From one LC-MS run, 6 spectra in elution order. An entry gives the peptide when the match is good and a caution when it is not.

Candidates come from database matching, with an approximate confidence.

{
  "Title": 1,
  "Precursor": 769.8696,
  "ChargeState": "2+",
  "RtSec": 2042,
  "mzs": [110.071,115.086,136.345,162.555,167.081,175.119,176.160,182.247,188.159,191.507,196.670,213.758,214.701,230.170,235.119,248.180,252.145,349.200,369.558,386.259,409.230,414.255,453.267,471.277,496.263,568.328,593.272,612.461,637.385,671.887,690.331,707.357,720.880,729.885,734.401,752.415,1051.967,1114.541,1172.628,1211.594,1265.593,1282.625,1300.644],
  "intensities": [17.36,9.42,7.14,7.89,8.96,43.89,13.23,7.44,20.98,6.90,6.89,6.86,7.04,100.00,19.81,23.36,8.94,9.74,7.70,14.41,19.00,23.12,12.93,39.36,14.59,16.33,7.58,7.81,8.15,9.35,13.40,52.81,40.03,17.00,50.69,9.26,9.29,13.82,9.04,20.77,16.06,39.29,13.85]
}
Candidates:
1) [TMT6plex]-PSGPPS[Phospho]PNSPHR (confidence 0.99)
Bond coverage: 7 of 11; Protein's organism: Homo sapiens; Observed mass: 1537.725 Da
Identified fragments:
m/z 110.071: imm(H)
m/z 175.119: y_1
m/z 230.170: whole tag
m/z 235.119: internal PH
m/z 386.259: a_2
m/z 409.230: y_3
m/z 414.255: b_2
m/z 453.267: b_3-H2O
m/z 471.277: b_3
m/z 496.263: y_4
m/z 568.328: b_4
m/z 690.331: y_6-NH3
m/z 707.357: y_6
m/z 720.880: p-H3PO4++
m/z 734.401: b_6-H3PO4
m/z 1114.541: y_11-H3PO4

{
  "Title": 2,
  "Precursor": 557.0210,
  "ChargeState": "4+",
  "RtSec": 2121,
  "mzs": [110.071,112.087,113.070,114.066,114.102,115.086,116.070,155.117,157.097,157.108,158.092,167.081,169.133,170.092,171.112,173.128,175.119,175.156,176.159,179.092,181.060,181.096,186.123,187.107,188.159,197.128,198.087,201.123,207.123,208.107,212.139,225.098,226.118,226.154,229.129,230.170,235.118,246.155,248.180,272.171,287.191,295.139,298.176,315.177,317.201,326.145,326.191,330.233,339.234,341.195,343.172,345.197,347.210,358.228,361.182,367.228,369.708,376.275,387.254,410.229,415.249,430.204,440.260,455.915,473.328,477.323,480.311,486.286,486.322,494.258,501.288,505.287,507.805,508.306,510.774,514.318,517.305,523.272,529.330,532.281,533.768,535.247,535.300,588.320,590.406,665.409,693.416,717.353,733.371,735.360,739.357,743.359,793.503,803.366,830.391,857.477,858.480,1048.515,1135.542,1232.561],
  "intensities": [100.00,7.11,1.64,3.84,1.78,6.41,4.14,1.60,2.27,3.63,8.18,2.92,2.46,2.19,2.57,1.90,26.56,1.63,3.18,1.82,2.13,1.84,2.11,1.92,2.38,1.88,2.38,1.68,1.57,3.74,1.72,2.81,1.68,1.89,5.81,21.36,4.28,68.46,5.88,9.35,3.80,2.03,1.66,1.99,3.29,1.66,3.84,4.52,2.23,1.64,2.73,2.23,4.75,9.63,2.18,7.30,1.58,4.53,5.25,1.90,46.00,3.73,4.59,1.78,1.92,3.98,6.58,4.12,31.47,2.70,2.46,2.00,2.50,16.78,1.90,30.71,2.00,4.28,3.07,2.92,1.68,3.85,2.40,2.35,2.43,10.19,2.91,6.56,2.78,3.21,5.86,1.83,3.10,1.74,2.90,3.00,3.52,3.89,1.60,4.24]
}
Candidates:
1) [TMT6plex]-GAGVHS[Phospho]GERPPHSLSSNAR (confidence 0.35)
2) [TMT6plex]-SPSSESSPQHPT[Phospho]PPARPR with an M+1 precursor (confidence 0.20)
3) [TMT6plex]-SPSSESS[Phospho]PQHPTPPARPR with an M+1 precursor (confidence 0.10)
Observed mass: 2224.055 Da
Identified fragments (top candidate):
m/z 110.071: imm(H)
m/z 112.087: imm(R-NH3)
m/z 157.097: internal GV
m/z 157.108: y_1-H2O
m/z 158.092: y_1-NH3
m/z 173.128: internal SL-CO
m/z 175.119: y_1
m/z 201.123: internal SL
m/z 207.123: internal PH-CO
m/z 225.098: internal HS
m/z 229.129: y_2-NH3
m/z 230.170: whole tag
m/z 235.118: internal PH
m/z 246.155: y_2
m/z 287.191: b_1
m/z 326.191: b_5++
m/z 330.233: a_2
m/z 343.172: y_3-NH3
m/z 358.228: b_2
m/z 387.254: a_3
m/z 415.249: b_3
m/z 430.204: y_4-NH3
m/z 486.322: a_4
m/z 514.318: b_4
m/z 717.353: y_7-NH3
m/z 1048.515: y_10-NH3

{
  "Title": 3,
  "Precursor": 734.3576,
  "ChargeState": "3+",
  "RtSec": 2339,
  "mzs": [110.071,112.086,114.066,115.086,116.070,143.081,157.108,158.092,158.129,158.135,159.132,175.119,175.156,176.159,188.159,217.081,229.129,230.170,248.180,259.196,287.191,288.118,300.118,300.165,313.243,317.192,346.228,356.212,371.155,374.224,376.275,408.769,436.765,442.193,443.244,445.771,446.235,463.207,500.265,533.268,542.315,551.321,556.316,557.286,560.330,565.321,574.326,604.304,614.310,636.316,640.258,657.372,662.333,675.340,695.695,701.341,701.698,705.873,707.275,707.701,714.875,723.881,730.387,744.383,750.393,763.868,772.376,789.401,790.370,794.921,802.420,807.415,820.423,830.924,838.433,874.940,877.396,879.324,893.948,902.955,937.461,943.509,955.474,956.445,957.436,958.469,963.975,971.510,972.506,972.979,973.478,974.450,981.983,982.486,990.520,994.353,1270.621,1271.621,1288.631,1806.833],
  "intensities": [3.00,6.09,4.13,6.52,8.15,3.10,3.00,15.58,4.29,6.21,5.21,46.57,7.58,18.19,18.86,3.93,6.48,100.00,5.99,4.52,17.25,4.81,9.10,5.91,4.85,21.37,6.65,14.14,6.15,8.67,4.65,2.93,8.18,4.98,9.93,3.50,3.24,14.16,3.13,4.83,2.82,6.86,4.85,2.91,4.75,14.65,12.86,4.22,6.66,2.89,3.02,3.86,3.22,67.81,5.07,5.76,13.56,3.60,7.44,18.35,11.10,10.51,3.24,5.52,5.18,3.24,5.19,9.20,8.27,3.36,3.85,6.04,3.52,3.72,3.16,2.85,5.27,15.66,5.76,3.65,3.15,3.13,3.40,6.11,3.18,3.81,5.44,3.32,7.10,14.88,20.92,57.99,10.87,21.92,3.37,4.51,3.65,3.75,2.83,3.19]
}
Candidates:
1) [TMT6plex]-GSS[Phospho]GGSGAK[TMT6plex]PSDAASEAAR (confidence 0.85)
2) [TMT6plex]-GS[Phospho]SGGSGAK[TMT6plex]PSDAASEAAR (confidence 0.10)
Bond coverage: 14 of 18; Protein's organism: Homo sapiens; Observed mass: 2200.051 Da
Identified fragments (top candidate):
m/z 112.086: imm(R-NH3)
m/z 115.086: internal AA-CO
m/z 143.081: internal AA
m/z 157.108: y_1-H2O
m/z 158.092: y_1-NH3
m/z 175.119: y_1
m/z 217.081: internal SE
m/z 229.129: y_2-NH3
m/z 230.170: whole tag
m/z 259.196: a_1
m/z 287.191: b_1
m/z 288.118: internal ASE
m/z 300.118: internal PSD
m/z 300.165: y_3-NH3
m/z 317.192: y_3
m/z 346.228: a_2
m/z 356.212: b_2-H2O
m/z 371.155: internal PSDA
m/z 374.224: b_2
m/z 442.193: internal PSDAA
m/z 443.244: b_3-H3PO4
m/z 446.235: y_4
m/z 500.265: b_4-H3PO4
m/z 533.268: y_5
m/z 557.286: b_5-H3PO4
m/z 565.321: b_9-H3PO4++
m/z 604.304: y_6
m/z 614.310: b_9++
m/z 657.372: internal K[TMT6plex]PSD
m/z 675.340: y_7
m/z 701.341: b_7-H3PO4
m/z 701.698: p-H3PO4+++
m/z 714.875: b_12-H3PO4++
m/z 730.387: y_13++
m/z 750.393: b_13-H3PO4++
m/z 763.868: b_12++
m/z 772.376: b_8-H3PO4
m/z 790.370: y_8
m/z 802.420: y_15++
m/z 830.924: y_16++
m/z 877.396: y_9
m/z 893.948: b_16-H3PO4++
m/z 956.445: y_10-H2O
m/z 974.450: y_10

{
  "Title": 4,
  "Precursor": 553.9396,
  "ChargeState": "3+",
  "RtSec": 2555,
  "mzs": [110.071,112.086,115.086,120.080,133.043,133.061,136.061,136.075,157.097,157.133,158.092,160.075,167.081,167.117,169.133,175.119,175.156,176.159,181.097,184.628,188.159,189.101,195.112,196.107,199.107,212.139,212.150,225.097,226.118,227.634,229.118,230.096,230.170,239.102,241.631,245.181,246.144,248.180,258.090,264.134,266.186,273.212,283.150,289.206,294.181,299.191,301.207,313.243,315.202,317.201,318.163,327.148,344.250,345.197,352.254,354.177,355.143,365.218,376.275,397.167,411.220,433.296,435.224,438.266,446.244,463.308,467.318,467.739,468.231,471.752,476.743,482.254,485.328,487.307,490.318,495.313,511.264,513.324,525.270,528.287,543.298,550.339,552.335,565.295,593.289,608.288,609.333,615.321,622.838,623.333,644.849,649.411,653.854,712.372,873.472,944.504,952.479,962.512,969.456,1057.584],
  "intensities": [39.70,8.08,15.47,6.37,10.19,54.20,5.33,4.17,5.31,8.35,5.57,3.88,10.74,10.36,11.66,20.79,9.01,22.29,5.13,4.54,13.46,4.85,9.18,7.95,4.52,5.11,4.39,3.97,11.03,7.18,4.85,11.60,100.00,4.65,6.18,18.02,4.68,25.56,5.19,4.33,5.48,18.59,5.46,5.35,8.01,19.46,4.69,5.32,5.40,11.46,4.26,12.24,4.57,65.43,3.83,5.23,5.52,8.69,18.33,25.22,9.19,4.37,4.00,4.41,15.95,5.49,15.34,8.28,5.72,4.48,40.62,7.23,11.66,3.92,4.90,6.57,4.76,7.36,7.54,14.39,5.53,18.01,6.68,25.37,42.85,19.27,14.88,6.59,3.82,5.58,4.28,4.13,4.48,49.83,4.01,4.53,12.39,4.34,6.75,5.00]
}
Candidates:
1) [TMT6plex]-S[Phospho]PVPPC[Carbamidomethyl]PSPQQR with an M+1 precursor (confidence 0.99)
Bond coverage: 7 of 11; Protein's organism: Homo sapiens; Observed mass: 1658.797 Da (M+1 peak)
Identified fragments:
m/z 112.086: imm(R-NH3)
m/z 133.043: imm(C(cam))
m/z 158.092: y_1-NH3
m/z 175.119: y_1
m/z 230.170: whole tag
m/z 397.167: b_1
m/z 495.313: b_3-H3PO4
m/z 511.264: y_4-NH3
m/z 528.287: y_4
m/z 565.295: a_3
m/z 593.289: b_3
m/z 615.321: y_5
m/z 712.372: y_6
m/z 969.456: y_8

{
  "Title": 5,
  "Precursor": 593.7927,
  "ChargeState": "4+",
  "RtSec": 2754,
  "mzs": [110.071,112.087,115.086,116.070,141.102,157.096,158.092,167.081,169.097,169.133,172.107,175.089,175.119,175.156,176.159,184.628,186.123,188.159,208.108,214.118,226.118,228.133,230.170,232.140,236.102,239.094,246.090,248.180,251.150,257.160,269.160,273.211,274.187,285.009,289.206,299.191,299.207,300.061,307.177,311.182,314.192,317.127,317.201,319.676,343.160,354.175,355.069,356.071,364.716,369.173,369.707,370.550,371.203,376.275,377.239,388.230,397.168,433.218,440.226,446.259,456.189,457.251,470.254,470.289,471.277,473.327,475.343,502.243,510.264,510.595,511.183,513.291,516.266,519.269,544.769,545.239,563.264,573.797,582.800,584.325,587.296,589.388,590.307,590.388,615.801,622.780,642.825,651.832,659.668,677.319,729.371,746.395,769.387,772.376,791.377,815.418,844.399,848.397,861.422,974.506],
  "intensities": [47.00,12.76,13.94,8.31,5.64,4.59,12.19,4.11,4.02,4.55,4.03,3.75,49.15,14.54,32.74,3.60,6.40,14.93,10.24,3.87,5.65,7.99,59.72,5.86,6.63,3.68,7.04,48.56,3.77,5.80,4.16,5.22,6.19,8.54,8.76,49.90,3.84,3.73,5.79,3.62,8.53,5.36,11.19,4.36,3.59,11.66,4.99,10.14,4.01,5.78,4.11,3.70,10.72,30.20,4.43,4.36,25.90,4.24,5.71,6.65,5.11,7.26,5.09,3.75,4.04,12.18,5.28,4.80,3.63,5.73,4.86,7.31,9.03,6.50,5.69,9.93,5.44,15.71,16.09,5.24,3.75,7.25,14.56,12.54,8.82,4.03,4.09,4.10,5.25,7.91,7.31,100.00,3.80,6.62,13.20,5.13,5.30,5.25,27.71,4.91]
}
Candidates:
1) [TMT6plex]-S[Phospho]PGREPGRDHLN[Deamidated]GVAMNVR (confidence 0.90)
Bond coverage: 10 of 18; Protein's organism: Homo sapiens; Observed mass: 2371.142 Da
Identified fragments:
m/z 110.071: imm(H)
m/z 112.087: imm(R-NH3)
m/z 158.092: y_1-NH3
m/z 175.119: y_1
m/z 228.133: internal GVA
m/z 230.170: whole tag
m/z 257.160: y_2-NH3
m/z 274.187: y_2
m/z 311.182: internal PGR
m/z 317.127: internal AMN
m/z 343.160: internal N[Deamidated]GVA
m/z 354.175: b_4++
m/z 369.173: a_1
m/z 369.707: b_5-H3PO4++
m/z 371.203: y_3-NH3
m/z 388.230: y_3
m/z 397.168: b_1
m/z 440.226: internal PGRE
m/z 502.243: y_4-NH3
m/z 519.269: y_4
m/z 563.264: internal PGRDH
m/z 590.307: y_5
m/z 622.780: b_9-NH3++
m/z 729.371: y_7-NH3
m/z 746.395: y_7
m/z 844.399: y_8-NH3
m/z 861.422: y_8
m/z 974.506: y_9

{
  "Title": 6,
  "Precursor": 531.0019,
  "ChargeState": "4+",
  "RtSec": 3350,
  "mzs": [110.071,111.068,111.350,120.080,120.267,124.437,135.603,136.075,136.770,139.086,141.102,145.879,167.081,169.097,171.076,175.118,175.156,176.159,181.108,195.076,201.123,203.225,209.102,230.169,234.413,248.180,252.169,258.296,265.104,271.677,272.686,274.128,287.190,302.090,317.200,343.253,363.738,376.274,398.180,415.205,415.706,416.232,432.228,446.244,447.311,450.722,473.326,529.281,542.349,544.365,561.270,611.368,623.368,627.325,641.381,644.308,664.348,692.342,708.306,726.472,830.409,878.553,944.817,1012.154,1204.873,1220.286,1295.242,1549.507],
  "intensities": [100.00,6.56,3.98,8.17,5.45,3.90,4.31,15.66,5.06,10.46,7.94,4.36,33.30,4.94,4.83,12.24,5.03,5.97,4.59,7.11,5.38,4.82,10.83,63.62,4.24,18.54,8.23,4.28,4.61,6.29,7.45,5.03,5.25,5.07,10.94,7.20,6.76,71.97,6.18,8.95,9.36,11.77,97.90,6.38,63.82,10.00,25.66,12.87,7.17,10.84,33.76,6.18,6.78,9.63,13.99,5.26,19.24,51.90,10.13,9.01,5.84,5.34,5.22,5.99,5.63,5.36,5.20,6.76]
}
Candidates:
1) [TMT6plex]-SDPYHATS[Phospho]GALS[Phospho]PAK[TMT6plex] with an M+1 precursor (confidence 0.50)
2) [TMT6plex]-SDPYHAT[Phospho]SGALS[Phospho]PAK[TMT6plex] with an M+1 precursor (confidence 0.40)
Protein's organism: Homo sapiens; Observed mass: 2119.978 Da (M+1 peak)
Identified fragments (top candidate):
m/z 110.071: imm(H)
m/z 136.075: imm(Y)
m/z 141.102: internal PA-CO
m/z 169.097: internal PA
m/z 181.108: internal HA-CO
m/z 209.102: internal HA
m/z 230.169: whole tag
m/z 272.686: y_3++
m/z 317.200: b_1
m/z 363.738: y_5-H3PO4++
m/z 376.274: y_1
m/z 398.180: internal PYH
m/z 415.205: b_5++
m/z 415.706: b_5++ iso1
m/z 432.228: b_2
m/z 447.311: y_2
m/z 450.722: b_6++
m/z 529.281: b_3
m/z 544.365: y_3
m/z 664.348: a_4
m/z 692.342: b_4
m/z 726.472: y_5-H3PO4

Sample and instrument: Species of origin: Homo sapiens. The sample: strain: KKU-100; material: biliary tract cancer cells; extract: IMAC phosphopeptide enrichment. Protease for the digest: trypsin. Spectra from Q Exactive.